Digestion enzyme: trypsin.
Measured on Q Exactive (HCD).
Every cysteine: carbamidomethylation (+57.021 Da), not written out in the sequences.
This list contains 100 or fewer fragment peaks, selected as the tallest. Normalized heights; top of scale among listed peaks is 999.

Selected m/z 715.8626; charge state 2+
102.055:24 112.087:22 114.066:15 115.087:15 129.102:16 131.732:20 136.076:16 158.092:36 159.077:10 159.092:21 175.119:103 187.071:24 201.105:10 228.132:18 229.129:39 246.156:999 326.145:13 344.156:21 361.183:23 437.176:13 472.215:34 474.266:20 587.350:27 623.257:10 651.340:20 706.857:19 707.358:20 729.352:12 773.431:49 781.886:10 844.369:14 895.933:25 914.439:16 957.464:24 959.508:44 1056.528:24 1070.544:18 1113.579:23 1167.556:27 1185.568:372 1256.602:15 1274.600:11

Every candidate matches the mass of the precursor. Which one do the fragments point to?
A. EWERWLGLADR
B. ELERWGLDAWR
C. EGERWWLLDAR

Which one? C, EGERWWLLDAR.

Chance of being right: 0.99
Peak identities: {"y1": 175.119, "y2": 246.156, "y3": 361.183, "y4": 474.266, "y5": 587.350, "y6": 773.431, "y7": 959.508, "y10 2+": 651.340, "b2": 187.071, "b4": 472.215, "b6": 844.369, "b7": 957.464, "b8": 1070.544, "b9": 1185.568, "b10": 1256.602, "y1-NH3": 158.092, "y2-NH3": 229.129, "y3-NH3": 344.156, "b9-H2O": 1167.556, "a1": 102.055, "a2": 159.077, "precursor-H2O 2+": 706.857, "R-NH3 immonium": 112.087, "W immonium": 159.092, "precursor-H2O 2+ isotope": 707.358}